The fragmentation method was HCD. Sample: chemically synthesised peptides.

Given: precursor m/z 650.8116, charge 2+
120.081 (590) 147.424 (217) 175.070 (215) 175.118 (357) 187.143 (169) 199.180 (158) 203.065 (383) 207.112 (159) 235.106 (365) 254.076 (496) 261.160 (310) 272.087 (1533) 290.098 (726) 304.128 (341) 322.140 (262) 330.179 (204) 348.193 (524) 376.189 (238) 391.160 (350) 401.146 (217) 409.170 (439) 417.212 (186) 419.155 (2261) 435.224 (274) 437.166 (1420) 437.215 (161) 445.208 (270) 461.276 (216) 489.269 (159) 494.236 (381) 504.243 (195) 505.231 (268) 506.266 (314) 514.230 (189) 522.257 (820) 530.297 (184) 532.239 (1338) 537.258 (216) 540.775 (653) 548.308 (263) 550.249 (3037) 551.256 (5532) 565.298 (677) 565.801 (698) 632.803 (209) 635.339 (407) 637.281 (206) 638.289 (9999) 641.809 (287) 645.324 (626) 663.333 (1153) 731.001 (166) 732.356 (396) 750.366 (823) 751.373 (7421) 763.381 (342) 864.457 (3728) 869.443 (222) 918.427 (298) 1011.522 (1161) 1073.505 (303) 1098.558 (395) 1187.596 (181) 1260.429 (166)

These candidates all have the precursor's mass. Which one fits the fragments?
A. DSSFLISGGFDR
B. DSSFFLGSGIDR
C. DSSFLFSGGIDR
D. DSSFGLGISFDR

Chosen: A (DSSFLISGGFDR).

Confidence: almost certain
Assigned peaks: [(120.081, "imm F"), (175.070, "a2"), (175.118, "y1"), (203.065, "b2"), (207.112, "internal SF-CO"), (235.106, "internal SF"), (261.160, "internal FL"), (272.087, "b3-H2O"), (290.098, "b3"), (304.128, "internal SSF-H2O"), (322.140, "internal SSF"), (330.179, "internal SFL-H2O"), (348.193, "internal SFL"), (376.189, "y7^2"), (409.170, "a4"), (419.155, "b4-H2O"), (435.224, "internal SSFL"), (437.166, "b4"), (437.215, "y3"), (461.276, "internal SFLI"), (494.236, "y4"), (506.266, "y9^2"), (522.257, "a5"), (532.239, "b5-H2O"), (540.775, "y10-H2O^2"), (550.249, "b5"), (551.256, "y5"), (635.339, "a6"), (638.289, "y6"), (641.809, "precursor-H2O^2"), (645.324, "b6-H2O"), (663.333, "b6"), (732.356, "b7-H2O"), (750.366, "b7"), (751.373, "y7"), (864.457, "y8"), (1011.522, "y9"), (1098.558, "y10")]